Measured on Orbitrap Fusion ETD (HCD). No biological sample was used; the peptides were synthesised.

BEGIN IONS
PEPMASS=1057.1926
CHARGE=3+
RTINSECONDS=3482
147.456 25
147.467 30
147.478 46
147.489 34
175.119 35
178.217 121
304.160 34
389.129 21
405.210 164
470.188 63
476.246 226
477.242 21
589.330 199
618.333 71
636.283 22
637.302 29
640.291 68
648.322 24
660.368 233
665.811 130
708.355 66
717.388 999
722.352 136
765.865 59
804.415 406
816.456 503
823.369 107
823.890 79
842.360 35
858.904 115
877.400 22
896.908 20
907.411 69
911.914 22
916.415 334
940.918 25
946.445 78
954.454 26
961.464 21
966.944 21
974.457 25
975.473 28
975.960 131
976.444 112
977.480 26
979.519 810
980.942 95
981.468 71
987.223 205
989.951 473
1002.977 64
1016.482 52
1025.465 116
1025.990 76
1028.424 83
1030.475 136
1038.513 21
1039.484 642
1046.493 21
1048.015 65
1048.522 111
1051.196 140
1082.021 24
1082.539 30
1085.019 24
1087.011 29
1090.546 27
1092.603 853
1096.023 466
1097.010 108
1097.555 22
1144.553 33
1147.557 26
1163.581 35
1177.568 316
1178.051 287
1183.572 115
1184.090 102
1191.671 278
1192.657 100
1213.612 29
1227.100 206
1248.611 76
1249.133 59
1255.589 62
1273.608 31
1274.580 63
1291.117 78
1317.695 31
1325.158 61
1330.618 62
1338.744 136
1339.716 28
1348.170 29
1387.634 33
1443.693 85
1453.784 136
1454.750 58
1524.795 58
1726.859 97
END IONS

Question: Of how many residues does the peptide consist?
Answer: Peptide length = 30 residues.

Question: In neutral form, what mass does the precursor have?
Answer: (m/z − 1.00728) × 3 = 3168.556 Da.

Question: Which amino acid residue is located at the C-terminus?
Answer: Arginine (R)

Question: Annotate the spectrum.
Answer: 175.119 (y1 +R) | 304.160 (y2 +E) | 405.210 (y3 +T) | 476.246 (y4 +A) | 589.330 (y5 +L) | 660.368 (y6 +A) | 717.388 (y7 +G) | 816.456 (y8 +V) | 979.519 (y9 +Y) | 1092.603 (y10 +L) | 1191.671 (y11 +V) | 1338.744 (y12 +F) | 1453.784 (y13 +D) | 1524.795 (y14 +A) | 1726.859 (y16 +SD) | 1183.572 (y22^2) | 648.322 (b6) | 804.415 (b8 +GV) | 1016.482 (b10 +PD) | 1144.553 (b11 +Q) | 1273.608 (b12 +E) | 637.302 (b12^2) | 1330.618 (b13 +G) | 665.811 (b13^2) | 1443.693 (b14 +I) | 722.352 (b14^2) | 765.865 (b15^2 +S) | 858.904 (b17^2 +DA) | 916.415 (b18^2 +D) | 989.951 (b19^2 +F) | 1039.484 (b20^2 +V) | 1096.023 (b21^2 +L) | 1177.568 (b22^2 +Y) | 1227.100 (b23^2 +V) | 1255.589 (b24^2 +G) | 1291.117 (b25^2 +A) | 907.411 (b18-18^2) | 980.942 (b19-18^2) | 1030.475 (b20-18^2) | 1087.011 (b21-18^2) | 1051.196 (prec-18^3) | 389.129 (int SDAD) | 470.188 (int PDQE) | 640.291 (int PDQEGI) | 477.242 (y4 13C) | 1178.051 (b22^2 13C) | 1184.090 (y22^2 13C) | 1192.657 (y11 13C)

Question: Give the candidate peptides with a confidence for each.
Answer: WPHGAVGVPDQEGISDADFVLYVGALATER (probable)

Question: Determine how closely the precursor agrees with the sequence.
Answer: The theoretical m/z is 1057.1912, which gives an error of +1.4 ppm.